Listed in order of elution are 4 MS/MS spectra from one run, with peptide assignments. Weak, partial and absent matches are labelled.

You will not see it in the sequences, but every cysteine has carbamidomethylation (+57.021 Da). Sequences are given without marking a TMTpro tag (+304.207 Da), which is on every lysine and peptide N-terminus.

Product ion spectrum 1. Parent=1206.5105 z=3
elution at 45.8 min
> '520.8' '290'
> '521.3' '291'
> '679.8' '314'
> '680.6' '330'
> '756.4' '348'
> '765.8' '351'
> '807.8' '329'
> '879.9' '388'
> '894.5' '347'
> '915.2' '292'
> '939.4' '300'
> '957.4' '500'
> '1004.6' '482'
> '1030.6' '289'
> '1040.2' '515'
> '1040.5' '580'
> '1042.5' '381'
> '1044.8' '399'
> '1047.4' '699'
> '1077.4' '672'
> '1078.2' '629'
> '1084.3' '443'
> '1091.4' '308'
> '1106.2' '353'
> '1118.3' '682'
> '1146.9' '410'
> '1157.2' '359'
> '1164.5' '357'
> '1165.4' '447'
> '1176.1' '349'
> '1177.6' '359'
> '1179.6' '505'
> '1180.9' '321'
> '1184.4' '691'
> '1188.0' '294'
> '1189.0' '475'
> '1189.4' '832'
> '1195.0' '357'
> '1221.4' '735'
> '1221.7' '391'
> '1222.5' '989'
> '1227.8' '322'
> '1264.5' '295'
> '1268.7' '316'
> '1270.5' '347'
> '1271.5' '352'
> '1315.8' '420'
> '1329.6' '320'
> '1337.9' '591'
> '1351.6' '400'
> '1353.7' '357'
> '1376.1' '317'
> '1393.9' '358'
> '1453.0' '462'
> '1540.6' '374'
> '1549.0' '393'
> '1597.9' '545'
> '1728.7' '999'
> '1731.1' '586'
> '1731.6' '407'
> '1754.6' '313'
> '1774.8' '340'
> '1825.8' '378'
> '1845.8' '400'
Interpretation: GSYGSGGSSYGSGGGSYGSGGGGGGHGSYGSGSSSGGYR as its M+1 isotope (possible, 40%)
Ions assigned: 521.3 (y5-H2O), 756.4 (b5), 894.5 (y21++), 915.2 (b18++), 957.4 (b8), 1004.6 (y23++), 1044.8 (b22++), 1077.4 (y11), 1164.5 (y12), 1221.4 (y13), 1264.5 (b11), 1270.5 (b28++), 1351.6 (b12), 1453.0 (b32++)

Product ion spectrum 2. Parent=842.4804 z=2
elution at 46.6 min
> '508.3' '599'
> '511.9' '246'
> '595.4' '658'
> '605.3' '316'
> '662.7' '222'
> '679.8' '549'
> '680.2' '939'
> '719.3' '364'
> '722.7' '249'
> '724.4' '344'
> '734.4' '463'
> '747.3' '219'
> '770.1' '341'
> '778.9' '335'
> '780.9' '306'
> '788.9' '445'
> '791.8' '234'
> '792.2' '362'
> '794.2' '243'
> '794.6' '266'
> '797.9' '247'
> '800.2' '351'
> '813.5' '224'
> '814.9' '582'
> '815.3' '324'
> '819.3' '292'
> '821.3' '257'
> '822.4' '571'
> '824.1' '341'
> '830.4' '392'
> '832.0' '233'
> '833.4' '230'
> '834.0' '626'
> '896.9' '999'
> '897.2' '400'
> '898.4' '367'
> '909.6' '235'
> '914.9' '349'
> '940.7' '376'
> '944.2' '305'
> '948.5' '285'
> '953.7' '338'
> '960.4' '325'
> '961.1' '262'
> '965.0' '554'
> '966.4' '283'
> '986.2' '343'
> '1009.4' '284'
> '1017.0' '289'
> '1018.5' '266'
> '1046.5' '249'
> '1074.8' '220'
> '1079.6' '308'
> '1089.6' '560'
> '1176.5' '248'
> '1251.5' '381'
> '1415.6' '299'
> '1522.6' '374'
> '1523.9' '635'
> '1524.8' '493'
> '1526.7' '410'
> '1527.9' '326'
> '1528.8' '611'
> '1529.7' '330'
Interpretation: QATLQNESGK (confident, 99%)
Cleavages seen: 6 of 9
Ions assigned: 508.3 (y2), 595.4 (y3), 605.3 (b3), 724.4 (y4), 833.4 (p-H2O++), 948.5 (y6-H2O), 960.4 (b6), 966.4 (y6), 1079.6 (y7), 1089.6 (b7), 1176.5 (b8), 1251.5 (y9)

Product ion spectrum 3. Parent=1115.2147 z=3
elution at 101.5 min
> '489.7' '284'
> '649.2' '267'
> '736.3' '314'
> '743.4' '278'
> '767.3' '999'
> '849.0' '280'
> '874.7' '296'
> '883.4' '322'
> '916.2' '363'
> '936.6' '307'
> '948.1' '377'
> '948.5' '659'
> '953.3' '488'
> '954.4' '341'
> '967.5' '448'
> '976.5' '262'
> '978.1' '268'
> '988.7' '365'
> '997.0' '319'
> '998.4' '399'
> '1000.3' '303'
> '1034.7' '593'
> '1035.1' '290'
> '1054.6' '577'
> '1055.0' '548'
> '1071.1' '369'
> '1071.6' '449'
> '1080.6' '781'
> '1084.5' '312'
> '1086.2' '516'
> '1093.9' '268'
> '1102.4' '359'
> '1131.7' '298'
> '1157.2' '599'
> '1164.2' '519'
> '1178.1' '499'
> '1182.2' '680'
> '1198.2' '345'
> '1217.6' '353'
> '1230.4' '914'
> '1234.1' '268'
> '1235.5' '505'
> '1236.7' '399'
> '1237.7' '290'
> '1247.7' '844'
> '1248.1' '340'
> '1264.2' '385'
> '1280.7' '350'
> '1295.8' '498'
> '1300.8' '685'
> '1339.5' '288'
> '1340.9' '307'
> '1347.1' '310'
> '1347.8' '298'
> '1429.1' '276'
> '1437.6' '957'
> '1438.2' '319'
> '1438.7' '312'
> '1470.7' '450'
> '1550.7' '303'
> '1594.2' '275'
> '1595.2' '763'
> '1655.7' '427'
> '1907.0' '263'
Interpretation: ALYDAELSQMQTHISDTSVVLSMDNNR as its M+1 isotope (probable, 90%)
Cleavages seen: 13 of 26
Ions assigned: 649.2 (y5), 736.3 (y6), 767.3 (b4), 948.5 (y8), 953.3 (b14++), 967.5 (b6), 997.0 (b15++), 1054.6 (b16++), 1080.6 (b7), 1131.7 (y20++), 1198.2 (b19++), 1235.5 (y11), 1236.7 (y11 isotope), 1247.7 (b20++), 1339.5 (b22-NH3++), 1347.8 (b22++), 1437.6 (y13), 1470.7 (b24++), 1550.7 (y14), 1655.7 (b12)

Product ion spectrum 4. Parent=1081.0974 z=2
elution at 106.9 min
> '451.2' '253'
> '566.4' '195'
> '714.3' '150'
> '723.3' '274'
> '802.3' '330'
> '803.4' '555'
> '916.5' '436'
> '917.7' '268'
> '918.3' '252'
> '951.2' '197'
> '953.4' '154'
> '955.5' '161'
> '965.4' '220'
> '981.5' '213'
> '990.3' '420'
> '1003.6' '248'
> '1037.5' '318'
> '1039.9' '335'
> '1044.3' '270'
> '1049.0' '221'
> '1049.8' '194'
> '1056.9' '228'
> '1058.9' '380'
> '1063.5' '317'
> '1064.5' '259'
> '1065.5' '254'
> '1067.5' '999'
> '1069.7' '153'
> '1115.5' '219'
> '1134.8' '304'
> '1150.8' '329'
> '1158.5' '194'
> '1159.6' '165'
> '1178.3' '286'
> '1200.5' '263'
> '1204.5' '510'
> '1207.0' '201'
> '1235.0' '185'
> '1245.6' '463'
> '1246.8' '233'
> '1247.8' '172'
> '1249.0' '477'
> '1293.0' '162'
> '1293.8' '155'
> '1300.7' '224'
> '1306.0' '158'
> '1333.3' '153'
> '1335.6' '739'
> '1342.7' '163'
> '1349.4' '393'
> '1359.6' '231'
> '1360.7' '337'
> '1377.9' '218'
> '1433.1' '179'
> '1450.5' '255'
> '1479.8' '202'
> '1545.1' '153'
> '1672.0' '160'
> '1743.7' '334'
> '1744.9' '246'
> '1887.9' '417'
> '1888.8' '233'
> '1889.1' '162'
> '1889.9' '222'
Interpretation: IQEQISNLEAQITDVR (confident, 99%)
Cleavages seen: 8 of 15
Ions assigned: 714.3 (y6-NH3), 802.3 (y7), 803.4 (b4), 916.5 (b5), 917.7 (b5 isotope), 1003.6 (b6), 1044.3 (y9), 1158.5 (y10), 1159.6 (y10 isotope), 1245.6 (y11), 1246.8 (y11 isotope), 1342.7 (b9-NH3), 1359.6 (b9), 1672.0 (b12), 1743.7 (y15), 1887.9 (b14), 1888.8 (b14 isotope)

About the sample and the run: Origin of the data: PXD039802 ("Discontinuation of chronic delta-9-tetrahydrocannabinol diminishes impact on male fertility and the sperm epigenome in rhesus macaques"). In terms of species, the sample is from Macaca mulatta. The sample: run type: fraction series; material: seminal fluid; mixed conditions: pre-THC, moderate THC, heavy THC and post-discontinuation samples plus pooled reference. enzyme=trypsin. Instrument for these spectra: Orbitrap Fusion. MS2 resolution: low (0.5 m/z tolerance).